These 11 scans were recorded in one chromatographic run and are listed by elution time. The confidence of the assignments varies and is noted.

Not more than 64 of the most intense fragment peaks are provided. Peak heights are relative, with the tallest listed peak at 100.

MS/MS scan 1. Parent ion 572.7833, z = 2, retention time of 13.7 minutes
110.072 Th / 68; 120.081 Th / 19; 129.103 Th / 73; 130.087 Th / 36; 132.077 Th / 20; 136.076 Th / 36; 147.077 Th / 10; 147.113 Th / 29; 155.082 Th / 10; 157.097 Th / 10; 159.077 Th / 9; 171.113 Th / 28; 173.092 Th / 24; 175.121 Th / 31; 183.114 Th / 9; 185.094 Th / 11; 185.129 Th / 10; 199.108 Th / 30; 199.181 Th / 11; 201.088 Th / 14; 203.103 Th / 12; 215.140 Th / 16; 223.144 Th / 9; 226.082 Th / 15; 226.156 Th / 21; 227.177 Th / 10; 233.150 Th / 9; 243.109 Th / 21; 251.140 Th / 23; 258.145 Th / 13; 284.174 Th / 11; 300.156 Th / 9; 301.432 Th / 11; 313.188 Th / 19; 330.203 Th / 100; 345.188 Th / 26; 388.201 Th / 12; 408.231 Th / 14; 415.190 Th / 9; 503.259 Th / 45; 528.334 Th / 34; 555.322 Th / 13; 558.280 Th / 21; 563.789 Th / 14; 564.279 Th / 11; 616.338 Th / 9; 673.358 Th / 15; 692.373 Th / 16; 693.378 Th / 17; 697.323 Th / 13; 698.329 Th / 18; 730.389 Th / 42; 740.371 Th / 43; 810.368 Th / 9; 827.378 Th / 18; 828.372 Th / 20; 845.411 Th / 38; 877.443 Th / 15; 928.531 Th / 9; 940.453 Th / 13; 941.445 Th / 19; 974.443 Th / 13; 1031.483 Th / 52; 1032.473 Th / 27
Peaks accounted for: 171.113 = b2; 175.121 = y1; 300.156 = b3; 345.188 = y3; 415.190 = b4; 503.259 = y5; 563.789 = precursor-18(2+); 564.279 = precursor-17(2+); 616.338 = y6; 673.358 = y7; 730.389 = y8; 828.372 = y9-17; 845.411 = y9; 974.443 = y10; 1031.483 = y11
Peptide call: IGEDGGLGTP(ox)GR
Match confidence: 75%
Precursor neutral mass: 1143.552 Da

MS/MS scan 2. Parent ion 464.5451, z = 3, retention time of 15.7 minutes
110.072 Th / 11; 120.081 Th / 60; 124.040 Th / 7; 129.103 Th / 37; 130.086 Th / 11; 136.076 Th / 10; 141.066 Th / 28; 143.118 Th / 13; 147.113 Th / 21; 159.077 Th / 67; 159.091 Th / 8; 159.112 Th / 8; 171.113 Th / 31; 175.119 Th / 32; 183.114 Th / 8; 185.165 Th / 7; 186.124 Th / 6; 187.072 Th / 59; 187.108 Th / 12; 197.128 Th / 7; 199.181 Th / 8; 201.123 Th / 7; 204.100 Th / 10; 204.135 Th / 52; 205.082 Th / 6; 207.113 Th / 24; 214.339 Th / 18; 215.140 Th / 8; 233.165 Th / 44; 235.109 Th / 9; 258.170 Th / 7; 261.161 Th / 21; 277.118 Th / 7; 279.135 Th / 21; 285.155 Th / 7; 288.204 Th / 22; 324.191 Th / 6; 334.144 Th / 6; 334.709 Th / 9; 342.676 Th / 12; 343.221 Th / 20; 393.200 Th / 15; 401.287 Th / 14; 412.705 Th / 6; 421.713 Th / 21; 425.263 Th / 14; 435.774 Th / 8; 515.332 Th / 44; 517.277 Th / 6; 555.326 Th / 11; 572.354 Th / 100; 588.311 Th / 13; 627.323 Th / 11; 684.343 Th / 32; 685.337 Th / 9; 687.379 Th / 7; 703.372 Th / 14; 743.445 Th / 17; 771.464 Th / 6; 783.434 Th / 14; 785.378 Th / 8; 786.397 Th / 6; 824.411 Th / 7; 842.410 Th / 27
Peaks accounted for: 110.072 = imm. H; 120.081 = imm. F; 159.077 = a2; 175.119 = y1; 187.072 = b2; 288.204 = y2; 342.676 = y6(2+); 393.200 = y7(2+); 412.705 = y8-18(2+); 421.713 = y8(2+); 425.263 = y3; 627.323 = y5; 684.343 = y6; 824.411 = y8-18; 842.410 = y8
Peptide call: GEESFGTGSDHIR
Match confidence: 99%
Theoretical neutral mass: 1390.6113 Da
Backbone bonds with an ion: 8 of 12
Precursor neutral mass: 1390.613 Da
Peptide ends: one end was not made by the enzyme

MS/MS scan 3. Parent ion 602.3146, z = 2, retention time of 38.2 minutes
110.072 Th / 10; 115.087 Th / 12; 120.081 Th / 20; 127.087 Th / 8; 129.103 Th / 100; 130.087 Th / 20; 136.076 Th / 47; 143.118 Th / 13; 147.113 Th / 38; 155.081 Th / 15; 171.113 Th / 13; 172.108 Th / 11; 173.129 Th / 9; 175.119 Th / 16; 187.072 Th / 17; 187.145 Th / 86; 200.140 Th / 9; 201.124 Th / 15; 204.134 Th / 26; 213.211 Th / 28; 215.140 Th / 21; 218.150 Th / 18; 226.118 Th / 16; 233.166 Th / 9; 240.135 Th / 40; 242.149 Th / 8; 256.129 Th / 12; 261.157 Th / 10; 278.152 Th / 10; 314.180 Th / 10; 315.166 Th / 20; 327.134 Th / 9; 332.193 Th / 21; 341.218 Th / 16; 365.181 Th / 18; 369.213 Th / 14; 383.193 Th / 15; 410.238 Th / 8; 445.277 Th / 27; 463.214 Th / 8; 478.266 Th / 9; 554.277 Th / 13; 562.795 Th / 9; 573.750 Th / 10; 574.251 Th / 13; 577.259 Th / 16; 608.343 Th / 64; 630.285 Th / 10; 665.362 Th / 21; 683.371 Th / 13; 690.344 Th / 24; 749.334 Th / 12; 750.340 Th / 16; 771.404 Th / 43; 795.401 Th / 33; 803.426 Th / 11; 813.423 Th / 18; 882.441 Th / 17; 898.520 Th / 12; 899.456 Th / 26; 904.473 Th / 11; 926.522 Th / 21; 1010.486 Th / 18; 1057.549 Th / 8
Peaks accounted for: 187.072 = b2; 261.157 = y2; 383.193 = b4-18; 463.214 = y4; 577.259 = y5; 690.344 = y6; 803.426 = y7; 904.473 = y8; 1057.549 = y10-17
Peptide call: EGLTLLNSDKN
Match confidence: 90%
Theoretical neutral mass: 1202.6143 Da
Backbone bonds with an ion: 7 of 10
Precursor neutral mass: 1202.615 Da
Peptide ends: one end was not made by the enzyme

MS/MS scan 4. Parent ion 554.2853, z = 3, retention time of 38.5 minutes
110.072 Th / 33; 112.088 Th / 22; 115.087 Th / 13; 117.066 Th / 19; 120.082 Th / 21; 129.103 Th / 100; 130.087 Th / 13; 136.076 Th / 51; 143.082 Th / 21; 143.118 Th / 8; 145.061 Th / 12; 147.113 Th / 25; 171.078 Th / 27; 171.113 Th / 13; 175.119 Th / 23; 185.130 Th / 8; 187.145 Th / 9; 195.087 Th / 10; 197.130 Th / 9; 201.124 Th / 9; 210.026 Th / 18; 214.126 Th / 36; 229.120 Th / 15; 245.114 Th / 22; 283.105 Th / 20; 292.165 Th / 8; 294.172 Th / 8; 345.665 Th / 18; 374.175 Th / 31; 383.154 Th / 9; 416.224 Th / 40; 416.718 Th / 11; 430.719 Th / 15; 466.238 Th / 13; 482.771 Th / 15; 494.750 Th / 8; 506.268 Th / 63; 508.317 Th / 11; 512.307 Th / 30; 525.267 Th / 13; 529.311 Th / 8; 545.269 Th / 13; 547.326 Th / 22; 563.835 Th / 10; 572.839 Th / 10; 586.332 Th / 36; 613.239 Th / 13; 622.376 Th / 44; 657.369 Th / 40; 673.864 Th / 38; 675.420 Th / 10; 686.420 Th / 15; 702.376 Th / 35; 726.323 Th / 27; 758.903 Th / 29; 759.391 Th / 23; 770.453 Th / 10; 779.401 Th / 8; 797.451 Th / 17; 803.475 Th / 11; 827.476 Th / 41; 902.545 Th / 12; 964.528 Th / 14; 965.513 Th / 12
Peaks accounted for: 110.072 = imm. H; 112.088 = imm. R-17; 117.066 = a2; 145.061 = b2; 175.119 = y1; 383.154 = internal-P(ox)GPD; 416.224 = y4; 482.771 = y10(2+); 506.268 = y16(3+); 529.311 = y5; 586.332 = y6; 657.369 = y7; 673.864 = y14(2+); 702.376 = y15(2+); 758.903 = y16(2+); 770.453 = y8; 827.476 = y9; 964.528 = y10
Peptide call: GSP(ox)GPDGIHGLAGLP(ox)GAR
Match confidence: 75%
Precursor neutral mass: 1659.834 Da

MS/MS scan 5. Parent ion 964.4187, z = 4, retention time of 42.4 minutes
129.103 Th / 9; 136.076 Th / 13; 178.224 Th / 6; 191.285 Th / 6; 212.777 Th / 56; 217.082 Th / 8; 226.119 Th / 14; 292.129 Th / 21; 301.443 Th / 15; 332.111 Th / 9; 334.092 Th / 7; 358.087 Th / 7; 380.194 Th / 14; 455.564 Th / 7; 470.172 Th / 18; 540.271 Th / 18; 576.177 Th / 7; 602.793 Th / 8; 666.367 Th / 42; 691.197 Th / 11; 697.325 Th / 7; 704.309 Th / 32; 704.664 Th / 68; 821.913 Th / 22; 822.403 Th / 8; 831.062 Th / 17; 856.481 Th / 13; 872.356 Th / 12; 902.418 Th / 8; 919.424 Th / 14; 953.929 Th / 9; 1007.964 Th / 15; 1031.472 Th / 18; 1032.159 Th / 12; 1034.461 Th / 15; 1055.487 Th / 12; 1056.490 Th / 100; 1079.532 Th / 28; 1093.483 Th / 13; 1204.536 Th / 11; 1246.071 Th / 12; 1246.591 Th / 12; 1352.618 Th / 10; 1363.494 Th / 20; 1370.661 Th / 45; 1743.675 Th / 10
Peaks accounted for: 129.103 = y1-18; 217.082 = b2; 226.119 = internal-PQ; 332.111 = b3; 380.194 = internal-PGPQ; 470.172 = internal-PPC(cam)D; 576.177 = b5; 602.793 = y11(2+); 691.197 = b6; 704.309 = y6; 704.664 = y19(3+); 821.913 = y15(2+); 831.062 = y23(3+); 902.418 = y8-17; 919.424 = y8; 1007.964 = y18(2+); 1031.472 = y28(3+); 1056.490 = y19(2+); 1093.483 = y30(3+); 1246.071 = y23(2+); 1363.494 = b12
Peptide call: TDDDEDATC(cam)KPDPGPQPPC(cam)DPVLEGEVSKPENC(cam)GK selected as M+1
Match confidence: 90%
Theoretical neutral mass: 3852.6401 Da
Backbone bonds with an ion: 12 of 34
Precursor neutral mass: 3853.646 Da (M+1 peak)

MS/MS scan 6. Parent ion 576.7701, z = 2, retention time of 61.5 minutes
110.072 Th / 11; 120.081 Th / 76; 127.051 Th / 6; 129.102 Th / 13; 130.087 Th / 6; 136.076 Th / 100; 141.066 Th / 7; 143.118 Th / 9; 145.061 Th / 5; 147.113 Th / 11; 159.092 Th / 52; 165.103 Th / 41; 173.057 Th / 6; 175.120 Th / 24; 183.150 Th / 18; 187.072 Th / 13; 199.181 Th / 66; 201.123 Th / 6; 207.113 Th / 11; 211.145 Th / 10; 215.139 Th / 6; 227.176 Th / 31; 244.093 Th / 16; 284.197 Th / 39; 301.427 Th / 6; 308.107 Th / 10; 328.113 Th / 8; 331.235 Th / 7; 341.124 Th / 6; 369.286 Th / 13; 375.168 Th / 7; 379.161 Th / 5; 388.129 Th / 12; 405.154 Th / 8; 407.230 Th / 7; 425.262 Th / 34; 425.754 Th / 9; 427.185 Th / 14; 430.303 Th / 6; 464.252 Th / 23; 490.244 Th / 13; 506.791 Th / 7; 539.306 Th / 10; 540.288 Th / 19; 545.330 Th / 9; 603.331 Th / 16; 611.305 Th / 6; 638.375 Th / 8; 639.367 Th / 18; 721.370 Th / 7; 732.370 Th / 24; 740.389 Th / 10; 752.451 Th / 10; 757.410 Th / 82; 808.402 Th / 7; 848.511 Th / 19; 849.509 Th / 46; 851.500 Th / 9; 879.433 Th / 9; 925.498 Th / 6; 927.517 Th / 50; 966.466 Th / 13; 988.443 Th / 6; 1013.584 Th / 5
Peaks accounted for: 120.081 = imm. F; 159.092 = imm. W; 175.120 = y1; 187.072 = b2; 490.244 = y3; 603.331 = y4; 732.370 = y5; 879.433 = y6; 966.466 = y7
Peptide call: ADSFELWER
Match confidence: 95%
Theoretical neutral mass: 1151.5247 Da
Backbone bonds with an ion: 6 of 8
Precursor neutral mass: 1151.526 Da

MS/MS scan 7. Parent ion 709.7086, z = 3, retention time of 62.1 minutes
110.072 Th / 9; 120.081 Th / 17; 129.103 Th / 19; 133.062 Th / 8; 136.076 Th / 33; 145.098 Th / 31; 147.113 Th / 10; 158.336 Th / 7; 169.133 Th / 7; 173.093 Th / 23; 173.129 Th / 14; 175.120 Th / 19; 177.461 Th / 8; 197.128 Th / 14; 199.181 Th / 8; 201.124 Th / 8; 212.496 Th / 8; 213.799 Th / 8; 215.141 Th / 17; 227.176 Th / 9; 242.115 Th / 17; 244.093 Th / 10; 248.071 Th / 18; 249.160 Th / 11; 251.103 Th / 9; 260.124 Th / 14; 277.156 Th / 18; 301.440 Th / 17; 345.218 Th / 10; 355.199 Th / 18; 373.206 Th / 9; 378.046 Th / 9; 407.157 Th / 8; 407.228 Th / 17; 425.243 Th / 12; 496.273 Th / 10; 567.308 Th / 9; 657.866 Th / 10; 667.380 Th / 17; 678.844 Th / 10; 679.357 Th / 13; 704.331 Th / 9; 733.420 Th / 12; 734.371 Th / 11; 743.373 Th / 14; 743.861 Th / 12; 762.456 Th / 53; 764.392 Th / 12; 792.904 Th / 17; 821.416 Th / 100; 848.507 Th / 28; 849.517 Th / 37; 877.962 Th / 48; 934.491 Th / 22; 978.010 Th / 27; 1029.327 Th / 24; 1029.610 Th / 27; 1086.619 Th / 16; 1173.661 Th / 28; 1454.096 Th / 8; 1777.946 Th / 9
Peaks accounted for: 110.072 = imm. H; 145.098 = a2; 173.093 = b2; 175.120 = y1; 242.115 = b3-18; 244.093 = internal-EGG; 260.124 = b3; 355.199 = b4-18; 373.206 = b4; 678.844 = y13(2+); 733.420 = y7; 734.371 = y14-18(2+); 743.373 = y14(2+); 792.904 = y15(2+); 821.416 = y16(2+); 877.962 = y17(2+); 934.491 = y18(2+); 978.010 = y19(2+)
Peptide call: TASLIGVEGGH(cam)SIDSSLGTLR
Match confidence: 20%
Also possible: TASLIGVEGGHSID(cam)SSLGTLR [15%]
The peaks do not settle the modification site.
Precursor neutral mass: 2126.104 Da

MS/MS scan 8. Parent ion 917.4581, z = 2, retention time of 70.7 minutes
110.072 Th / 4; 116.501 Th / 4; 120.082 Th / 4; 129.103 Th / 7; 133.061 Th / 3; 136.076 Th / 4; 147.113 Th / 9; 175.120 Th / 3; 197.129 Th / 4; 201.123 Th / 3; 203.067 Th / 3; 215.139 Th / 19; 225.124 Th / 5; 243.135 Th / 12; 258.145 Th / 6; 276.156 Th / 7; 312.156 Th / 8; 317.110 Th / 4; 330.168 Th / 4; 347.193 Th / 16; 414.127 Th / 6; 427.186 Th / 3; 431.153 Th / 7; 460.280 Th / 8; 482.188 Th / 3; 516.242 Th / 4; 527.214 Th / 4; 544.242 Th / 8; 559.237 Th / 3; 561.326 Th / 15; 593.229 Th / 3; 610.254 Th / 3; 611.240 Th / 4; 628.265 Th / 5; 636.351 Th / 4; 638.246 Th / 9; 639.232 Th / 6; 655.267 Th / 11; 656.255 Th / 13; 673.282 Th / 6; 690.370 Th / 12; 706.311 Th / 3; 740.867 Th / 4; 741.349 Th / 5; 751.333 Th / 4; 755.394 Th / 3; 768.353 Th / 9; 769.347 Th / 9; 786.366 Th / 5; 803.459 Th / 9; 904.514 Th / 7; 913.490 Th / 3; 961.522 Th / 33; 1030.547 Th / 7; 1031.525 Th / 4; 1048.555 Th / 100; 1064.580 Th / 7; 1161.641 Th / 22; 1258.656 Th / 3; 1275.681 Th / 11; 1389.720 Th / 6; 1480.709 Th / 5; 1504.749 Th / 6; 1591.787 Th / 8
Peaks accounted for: 129.103 = y1-18; 147.113 = y1; 201.123 = internal-LS; 203.067 = internal-SD; 215.139 = a2; 225.124 = b2-18; 243.135 = b2; 258.145 = y2-18; 276.156 = y2; 312.156 = b3-18; 317.110 = internal-SDN; 330.168 = b3; 347.193 = y3; 427.186 = b4-18; 431.153 = internal-SDNN; 460.280 = y4; 559.237 = b5; 561.326 = y5; 655.267 = b6-18; 656.255 = b6-17; 673.282 = b6; 690.370 = y6; 768.353 = b7-18; 769.347 = b7-17; 786.366 = b7; 803.459 = y7; 961.522 = y9; 1030.547 = y10-18; 1031.525 = y10-17; 1048.555 = y10; 1161.641 = y11; 1258.656 = y12-17; 1275.681 = y12; 1389.720 = y13; 1504.749 = y14; 1591.787 = y15
Peptide call: ELSDNNISGTLETLAEK
Match confidence: 99%
Theoretical neutral mass: 1832.9004 Da
Backbone bonds with an ion: 14 of 16
Precursor neutral mass: 1832.902 Da
Peptide ends: one end was not made by the enzyme

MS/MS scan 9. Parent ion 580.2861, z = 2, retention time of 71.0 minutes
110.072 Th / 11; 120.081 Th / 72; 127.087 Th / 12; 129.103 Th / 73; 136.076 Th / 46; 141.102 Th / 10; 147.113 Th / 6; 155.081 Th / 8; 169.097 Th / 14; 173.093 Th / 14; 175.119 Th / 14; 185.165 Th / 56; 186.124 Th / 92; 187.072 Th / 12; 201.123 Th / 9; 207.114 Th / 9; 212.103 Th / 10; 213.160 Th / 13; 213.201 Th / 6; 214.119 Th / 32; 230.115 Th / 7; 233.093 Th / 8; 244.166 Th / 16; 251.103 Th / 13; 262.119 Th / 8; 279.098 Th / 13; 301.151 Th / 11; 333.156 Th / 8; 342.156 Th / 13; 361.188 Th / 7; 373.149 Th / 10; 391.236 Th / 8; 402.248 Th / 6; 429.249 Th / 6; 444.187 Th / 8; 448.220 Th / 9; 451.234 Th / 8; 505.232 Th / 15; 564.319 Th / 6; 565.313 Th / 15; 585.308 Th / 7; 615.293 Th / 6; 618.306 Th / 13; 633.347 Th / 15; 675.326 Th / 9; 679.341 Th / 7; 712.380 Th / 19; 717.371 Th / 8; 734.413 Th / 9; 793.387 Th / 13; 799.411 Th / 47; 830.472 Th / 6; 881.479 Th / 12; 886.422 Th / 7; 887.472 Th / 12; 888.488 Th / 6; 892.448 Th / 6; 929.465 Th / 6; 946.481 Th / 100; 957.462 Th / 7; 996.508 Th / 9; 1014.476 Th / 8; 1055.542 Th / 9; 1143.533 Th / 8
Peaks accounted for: 120.081 = imm. F; 129.103 = y1-18; 136.076 = imm. Y; 147.113 = y1; 244.166 = y2; 251.103 = a2; 279.098 = b2; 391.236 = y3; 734.413 = y6; 881.479 = y7; 996.508 = y8
Peptide call: YDFTLEFPK
Match confidence: 90%
Theoretical neutral mass: 1158.5597 Da
Backbone bonds with an ion: 6 of 8
Precursor neutral mass: 1158.558 Da

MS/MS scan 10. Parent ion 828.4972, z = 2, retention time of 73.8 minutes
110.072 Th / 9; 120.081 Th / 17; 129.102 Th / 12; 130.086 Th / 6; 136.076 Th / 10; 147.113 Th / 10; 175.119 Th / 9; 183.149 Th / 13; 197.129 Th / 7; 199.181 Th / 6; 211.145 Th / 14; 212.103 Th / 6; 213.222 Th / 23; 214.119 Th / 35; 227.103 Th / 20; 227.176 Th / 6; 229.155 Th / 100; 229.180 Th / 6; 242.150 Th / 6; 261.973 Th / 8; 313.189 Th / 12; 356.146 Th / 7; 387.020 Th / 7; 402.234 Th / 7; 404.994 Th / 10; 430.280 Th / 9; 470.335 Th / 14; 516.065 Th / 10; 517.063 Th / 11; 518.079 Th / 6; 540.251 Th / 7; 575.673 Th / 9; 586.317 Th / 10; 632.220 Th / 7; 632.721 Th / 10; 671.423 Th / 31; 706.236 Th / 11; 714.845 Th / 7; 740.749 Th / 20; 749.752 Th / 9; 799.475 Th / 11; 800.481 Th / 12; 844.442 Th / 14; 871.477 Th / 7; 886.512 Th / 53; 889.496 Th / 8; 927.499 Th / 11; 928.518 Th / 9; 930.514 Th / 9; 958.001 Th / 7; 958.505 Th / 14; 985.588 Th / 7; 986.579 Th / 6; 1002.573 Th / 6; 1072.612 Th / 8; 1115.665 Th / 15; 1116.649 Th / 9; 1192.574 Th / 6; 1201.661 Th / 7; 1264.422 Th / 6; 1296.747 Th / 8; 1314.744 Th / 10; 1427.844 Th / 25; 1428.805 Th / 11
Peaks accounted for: 110.072 = imm. H; 211.145 = y2-18; 214.119 = b2; 229.155 = y2; 242.150 = internal-AGI; 313.189 = b3; 930.514 = b10; 1201.661 = b13; 1296.747 = b14-18; 1314.744 = b14; 1427.844 = b15
Peptide call: VNVPVVGGHAGITIIPL
Match confidence: 75%
Precursor neutral mass: 1654.980 Da

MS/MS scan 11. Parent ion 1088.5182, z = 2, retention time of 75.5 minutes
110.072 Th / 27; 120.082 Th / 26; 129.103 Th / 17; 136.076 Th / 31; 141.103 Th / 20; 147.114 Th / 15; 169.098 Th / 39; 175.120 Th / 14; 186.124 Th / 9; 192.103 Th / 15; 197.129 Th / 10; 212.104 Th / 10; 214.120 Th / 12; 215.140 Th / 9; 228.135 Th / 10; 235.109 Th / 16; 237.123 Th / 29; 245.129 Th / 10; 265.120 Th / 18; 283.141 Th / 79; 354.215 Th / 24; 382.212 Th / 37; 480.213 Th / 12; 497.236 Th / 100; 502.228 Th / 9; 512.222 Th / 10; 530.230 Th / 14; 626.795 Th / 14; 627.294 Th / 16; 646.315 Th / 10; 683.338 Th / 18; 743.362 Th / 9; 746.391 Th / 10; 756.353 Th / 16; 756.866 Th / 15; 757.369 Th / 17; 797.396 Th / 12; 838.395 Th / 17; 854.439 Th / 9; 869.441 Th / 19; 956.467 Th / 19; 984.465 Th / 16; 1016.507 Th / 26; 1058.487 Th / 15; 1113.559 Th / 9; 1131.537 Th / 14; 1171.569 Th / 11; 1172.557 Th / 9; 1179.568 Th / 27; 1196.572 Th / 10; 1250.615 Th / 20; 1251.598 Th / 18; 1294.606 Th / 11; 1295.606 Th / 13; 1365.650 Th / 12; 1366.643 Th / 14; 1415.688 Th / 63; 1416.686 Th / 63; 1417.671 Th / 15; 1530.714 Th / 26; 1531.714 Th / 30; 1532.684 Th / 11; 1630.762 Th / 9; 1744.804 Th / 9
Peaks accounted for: 110.072 = imm. H; 120.082 = imm. F; 136.076 = imm. Y; 237.123 = y2; 265.120 = b2; 283.141 = internal-PAN; 382.212 = internal-PANV; 497.236 = internal-PANVD; 530.230 = b5-17; 646.315 = b6; 756.353 = internal-PFLC(cam)TH; 756.866 = y12-18(2+); 757.369 = y12-18(2+) 13C; 797.396 = y6; 956.467 = y16(2+); 1058.487 = y8; 1171.569 = y9; 1415.688 = y11; 1416.686 = y11 13C; 1530.714 = y12; 1531.714 = y12 13C
Peptide call: YTPANVDPFLC(cam)THLFYAF
Match confidence: 85%
Theoretical neutral mass: 2175.0135 Da
Backbone bonds with an ion: 7 of 17
Precursor neutral mass: 2175.022 Da
Peptide ends: one end was not made by the enzyme

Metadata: The material is from Danio rerio. Label-free proteomics of the zebrafish gastrointestinal tract to identify proteins underlying sexual dimorphism in digestion, absorption and drug metabolism. The sample was digested using trypsin. Instrument: Q Exactive HF, HCD.